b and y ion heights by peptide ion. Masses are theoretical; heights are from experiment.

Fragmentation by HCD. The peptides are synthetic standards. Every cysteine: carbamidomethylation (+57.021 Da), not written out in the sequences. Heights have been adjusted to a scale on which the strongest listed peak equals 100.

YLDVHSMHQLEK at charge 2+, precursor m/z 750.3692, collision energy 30
147.11[24] [y1]
276.16[24] [y2]
277.15[30] [b2]
389.24[14] [y3]
392.18[100] [b3]
505.25[31] [y8^2+]
517.30[11] [y4]
554.78[34] [y9^2+]
556.25[52] [b9^2+]
612.30[65] [y10^2+]
612.80[36] [b10^2+]
628.31[26] [b5]
654.36[24] [y5]
668.84[30] [y11^2+]
677.32[25] [b11^2+]
715.34[8] [b6]
785.40[15] [y6]
846.38[9] [b7]
872.43[81] [y7]
983.44[12] [b8]
1009.49[93] [y8]
1108.56[11] [y9]
1111.50[10] [b9]
1223.58[42] [y10]
1224.58[21] [b10]

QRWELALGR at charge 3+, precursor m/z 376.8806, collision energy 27
173.12[5] [y3^2+]
175.12[14] [y1]
208.63[2] [y4^2+]
232.14[42] [y2]
265.18[1] [y5^2+]
285.17[8] [b2]
300.65[11] [b4^2+]
345.22[79] [y3]
357.19[3] [b5^2+]
392.71[1] [b6^2+]
416.26[100] [y4]
471.25[9] [b3]
500.79[5] [y8^2+]
529.35[24] [y5]
600.29[78] [b4]
658.39[2] [y6]
713.37[24] [b5]
784.41[11] [b6]
844.47[1] [y7]

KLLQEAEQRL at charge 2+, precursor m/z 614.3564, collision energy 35
242.19[16] [b2]
288.20[4] [y2]
355.27[15] [b3]
416.26[33] [y3]
437.22[2] [y7^2+]
483.33[2] [b4]
493.77[2] [y8^2+]
545.30[10] [y4]
548.81[6] [b9^2+]
612.37[3] [b5]
616.34[39] [y5]
683.41[2] [b6]
745.38[47] [y6]
812.45[4] [b7]
873.44[71] [y7]
940.51[1] [b8]
986.53[100] [y8]
1099.61[44] [y9]

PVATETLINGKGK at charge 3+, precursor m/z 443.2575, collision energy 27
147.11[23] [y1]
197.13[15] [b2]
204.13[8] [y2]
252.15[3] [y5^2+]
268.17[11] [b3]
308.69[17] [y6^2+]
332.23[5] [y3]
369.21[9] [b4]
389.25[21] [y4]
498.26[23] [b5]
503.29[100] [y5]
566.32[32] [y11^2+]
599.30[41] [b6]
615.86[12] [y12^2+]
616.38[65] [y6]
712.39[14] [b7]
729.46[11] [y7]
830.51[9] [y8]
959.55[6] [y9]

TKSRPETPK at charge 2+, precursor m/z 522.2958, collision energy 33
147.11[57] [y1]
230.15[15] [b2]
244.17[100] [y2]
345.21[11] [y3]
473.28[16] [b4]
699.38[29] [b6]
800.43[52] [b7]
814.44[78] [y7]

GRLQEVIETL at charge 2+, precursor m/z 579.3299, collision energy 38
132.10[43] [y1]
214.13[6] [b2]
233.15[52] [y2]
292.66[5] [b5^2+]
327.21[4] [b3]
342.20[2] [b6^2+]
455.27[11] [b4]
584.32[98] [b5]
683.38[100] [b6]
796.47[56] [b7]
925.51[67] [b8]
1026.56[4] [b9]

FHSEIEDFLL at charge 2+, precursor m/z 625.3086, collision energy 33
132.10[18] [y1]
245.19[21] [y2]
285.13[23] [b2]
372.17[8] [b3]
429.69[3] [b7^2+]
501.21[15] [b4]
614.29[22] [b5]
743.34[16] [b6]
858.36[100] [b7]
1005.43[71] [b8]
1118.52[7] [b9]

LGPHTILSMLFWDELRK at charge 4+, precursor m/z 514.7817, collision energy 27
147.11[3] [y1]
171.11[16] [b2]
273.17[4] [y4^2+]
310.18[6] [b6^2+]
366.72[7] [b7^2+]
410.24[4] [b8^2+]
413.22[3] [y9^3+]
416.30[5] [y3]
423.73[18] [y6^2+]
497.26[47] [y7^2+]
506.27[10] [b5]
545.34[10] [y4]
553.80[66] [y8^2+]
596.99[14] [y14^3+]
619.32[18] [y9^2+]
619.36[24] [b6]
629.34[38] [y15^3+]
648.35[66] [y16^3+]
660.37[29] [y5]
662.84[100] [y10^2+]
719.38[35] [y11^2+]
732.44[8] [b7]
775.92[8] [y12^2+]
819.47[8] [b8]
826.45[12] [y13^2+]
846.45[36] [y6]
894.98[5] [y14^2+]
950.51[11] [b9]
993.52[16] [y7]
1063.60[3] [b10]
1106.60[7] [y8]